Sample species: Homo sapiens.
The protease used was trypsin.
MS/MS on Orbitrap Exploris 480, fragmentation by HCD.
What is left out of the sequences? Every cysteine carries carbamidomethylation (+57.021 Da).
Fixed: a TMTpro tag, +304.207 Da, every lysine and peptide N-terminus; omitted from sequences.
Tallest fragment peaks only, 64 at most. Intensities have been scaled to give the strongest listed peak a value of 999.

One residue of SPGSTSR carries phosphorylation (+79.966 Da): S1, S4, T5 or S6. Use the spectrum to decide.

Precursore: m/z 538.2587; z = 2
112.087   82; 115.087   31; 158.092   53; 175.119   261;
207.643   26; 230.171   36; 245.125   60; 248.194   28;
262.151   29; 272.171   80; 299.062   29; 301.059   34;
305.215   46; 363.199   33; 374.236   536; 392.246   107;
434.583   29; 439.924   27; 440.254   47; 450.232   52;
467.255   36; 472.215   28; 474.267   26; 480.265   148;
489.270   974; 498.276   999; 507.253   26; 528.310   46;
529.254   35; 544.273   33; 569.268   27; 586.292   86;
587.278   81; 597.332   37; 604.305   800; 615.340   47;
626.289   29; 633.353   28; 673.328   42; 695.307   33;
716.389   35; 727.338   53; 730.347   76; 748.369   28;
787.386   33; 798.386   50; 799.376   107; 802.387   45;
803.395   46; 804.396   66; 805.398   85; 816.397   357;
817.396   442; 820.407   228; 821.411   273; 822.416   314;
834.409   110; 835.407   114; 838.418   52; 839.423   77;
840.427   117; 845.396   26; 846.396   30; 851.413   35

It sits on S1: S[+79.9663]PGSTSR. Checked against y4 at 450.232, y6 at 604.305 and b3 at 626.289: S1 fits, no fit for S4. Judged by y3 at 363.199, y4 at 450.232 and y6 at 604.305, the fit is to S1 and not to T5. For y3 at 363.199, y4 at 450.232 and y6 at 604.305, S1 gives a match and placement on S6 gives none.

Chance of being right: 99%
Matched peaks:
112.087 → immonium R-NH3
158.092 → y1-NH3
175.119 → y1
245.125 → y2-NH3
262.151 → y2
305.215 → cleaved tag
363.199 → y3
450.232 → y4
472.215 → b1
489.270 → precursor-H3PO4++
507.253 → y5
528.310 → b3-H3PO4
529.254 → precursor-H2O++
569.268 → b2
586.292 → y6-H2O
587.278 → y6-NH3
604.305 → y6
615.340 → b4-H3PO4
626.289 → b3
695.307 → b4-H2O
716.389 → b5-H3PO4